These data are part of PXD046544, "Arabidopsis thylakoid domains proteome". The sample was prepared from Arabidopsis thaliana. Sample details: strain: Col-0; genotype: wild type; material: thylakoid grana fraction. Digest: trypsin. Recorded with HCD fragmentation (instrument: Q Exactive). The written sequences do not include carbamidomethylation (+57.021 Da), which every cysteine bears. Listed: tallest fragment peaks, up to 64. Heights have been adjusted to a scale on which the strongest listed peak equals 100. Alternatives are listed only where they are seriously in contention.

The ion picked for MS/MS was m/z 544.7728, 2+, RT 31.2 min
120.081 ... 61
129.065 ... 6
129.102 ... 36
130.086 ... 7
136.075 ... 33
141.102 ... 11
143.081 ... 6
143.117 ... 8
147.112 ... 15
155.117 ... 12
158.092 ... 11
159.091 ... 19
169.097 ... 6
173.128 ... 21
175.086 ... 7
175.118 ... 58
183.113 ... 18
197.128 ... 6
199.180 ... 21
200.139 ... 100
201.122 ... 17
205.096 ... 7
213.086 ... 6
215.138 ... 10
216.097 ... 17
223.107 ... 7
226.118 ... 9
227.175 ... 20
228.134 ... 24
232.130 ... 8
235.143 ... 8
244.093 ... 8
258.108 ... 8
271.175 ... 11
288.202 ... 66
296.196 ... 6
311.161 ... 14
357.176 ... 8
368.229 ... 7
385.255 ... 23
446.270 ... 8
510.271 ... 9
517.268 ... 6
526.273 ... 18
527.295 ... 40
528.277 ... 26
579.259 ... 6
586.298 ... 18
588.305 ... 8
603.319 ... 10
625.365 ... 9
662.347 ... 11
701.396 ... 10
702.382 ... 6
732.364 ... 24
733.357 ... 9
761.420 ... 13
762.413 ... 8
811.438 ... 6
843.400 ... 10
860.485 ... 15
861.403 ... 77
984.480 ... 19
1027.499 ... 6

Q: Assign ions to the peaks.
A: y1-17 = 158.092 | Imm-W = 159.091 | y1 = 175.118 | a2 = 200.139 | b2 = 228.134 | y2-17 = 271.175 | y2 = 288.202 | b3 = 357.176 | y3-17 = 368.229 | y3 = 385.255 | y4-17 = 586.298 | y4 = 603.319 | y5 = 732.364 | y6-18 = 843.400 | y6 = 861.403

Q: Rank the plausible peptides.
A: NIEEW(diox)PLR
Certainty: 90%
Competing matches: none close